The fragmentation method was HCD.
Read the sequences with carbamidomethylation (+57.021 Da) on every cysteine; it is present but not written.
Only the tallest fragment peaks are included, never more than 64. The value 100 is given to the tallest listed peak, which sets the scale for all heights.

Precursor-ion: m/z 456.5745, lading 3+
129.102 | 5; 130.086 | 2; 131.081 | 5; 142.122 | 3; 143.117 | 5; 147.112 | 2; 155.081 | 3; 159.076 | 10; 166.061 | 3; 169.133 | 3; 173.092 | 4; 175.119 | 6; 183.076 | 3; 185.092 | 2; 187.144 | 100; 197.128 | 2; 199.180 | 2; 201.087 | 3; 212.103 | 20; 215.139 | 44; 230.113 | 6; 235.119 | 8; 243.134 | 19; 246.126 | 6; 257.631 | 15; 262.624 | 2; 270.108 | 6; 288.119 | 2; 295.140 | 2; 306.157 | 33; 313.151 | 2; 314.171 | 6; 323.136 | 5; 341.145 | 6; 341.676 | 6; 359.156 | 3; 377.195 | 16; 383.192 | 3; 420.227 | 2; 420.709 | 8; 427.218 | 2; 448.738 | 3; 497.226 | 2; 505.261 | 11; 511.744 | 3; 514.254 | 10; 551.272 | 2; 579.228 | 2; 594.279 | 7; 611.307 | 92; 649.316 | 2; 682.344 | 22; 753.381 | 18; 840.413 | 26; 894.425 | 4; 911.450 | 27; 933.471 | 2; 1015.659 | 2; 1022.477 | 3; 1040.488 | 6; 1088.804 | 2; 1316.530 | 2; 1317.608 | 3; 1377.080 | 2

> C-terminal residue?
Arginine [R].

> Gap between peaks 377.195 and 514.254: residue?
The gap amounts to 137.059; the matching residue is histidine (H) at residue mass 137.059.

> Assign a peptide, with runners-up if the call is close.
TLLEASAAPHAMR - confident, 99%

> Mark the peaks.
{"187.144": "a2", "611.307": "y5", "215.139": "b2", "306.157": "y2", "911.450": "y9", "840.413": "y8", "682.344": "y6", "212.103": "int. ASA-H2O", "243.134": "int. LE", "753.381": "y7", "377.195": "y3", "257.631": "y4^2+", "514.254": "y4", "159.076": "int. AS", "235.119": "int. PH", "420.709": "y8^2+", "594.279": "y5-NH3", "230.113": "int. ASA", "341.676": "y6^2+", "270.108": "int. EAS-H2O", "175.119": "y1", "314.171": "int. LEA", "1040.488": "y10", "131.081": "int. AS-CO", "173.092": "int. EA-CO", "894.425": "y9-NH3", "201.087": "int. EA", "359.156": "int. EASA", "511.744": "y10-H2O^2+", "183.076": "int. EA-H2O", "1022.477": "y10-H2O", "288.119": "int. EAS", "197.128": "b2-H2O", "497.226": "y4-NH3"}

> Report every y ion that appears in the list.
y1, y2, y3, y4, y5, y6, y7, y8, y9 and y10.

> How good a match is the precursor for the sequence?
The calculated m/z comes out at 456.5748, for an error of -0.8 ppm.

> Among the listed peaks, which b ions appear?
b2.